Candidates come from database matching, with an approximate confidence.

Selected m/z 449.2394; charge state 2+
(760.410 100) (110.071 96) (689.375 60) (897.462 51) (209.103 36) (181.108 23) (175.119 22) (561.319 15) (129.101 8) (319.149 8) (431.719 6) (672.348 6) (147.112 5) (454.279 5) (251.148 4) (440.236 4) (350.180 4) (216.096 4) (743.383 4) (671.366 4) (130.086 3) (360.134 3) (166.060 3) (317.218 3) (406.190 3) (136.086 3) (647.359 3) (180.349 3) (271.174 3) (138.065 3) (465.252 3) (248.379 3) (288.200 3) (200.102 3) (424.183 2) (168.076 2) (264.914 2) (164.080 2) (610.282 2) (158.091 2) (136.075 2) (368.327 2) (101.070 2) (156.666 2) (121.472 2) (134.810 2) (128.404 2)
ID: HAQC(cam)LLR
Posterior probability: 0.99
Modifications: carbamidomethylation on C4 | Theoretical neutral mass: 896.4651 Da | Precursor mass error: -0.9 ppm | Explained intensity: 73% | Backbone bonds with an ion: 5 of 6 | Precursor neutral mass: 896.464 Da | Order not fixed by the main ion series: C4-L5
What each peak is: 101.070 imm Q, 110.071 imm H, 158.091 y1-NH3, 175.119 y1, 181.108 a2, 200.102 internal AQ, 209.103 b2, 271.174 y2-NH3, 288.200 y2, 319.149 b3-H2O, 360.134 internal AQC(cam), 440.236 precursor-H2O^2, 561.319 y4, 610.282 b5, 672.348 y5-NH3, 689.375 y5, 743.383 y6-NH3, 760.410 y6

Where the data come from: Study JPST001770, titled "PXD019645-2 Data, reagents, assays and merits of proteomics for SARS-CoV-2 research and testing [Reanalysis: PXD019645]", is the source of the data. The peptides result from digestion with trypsin. Note that the instrument was Orbitrap Fusion Lumos.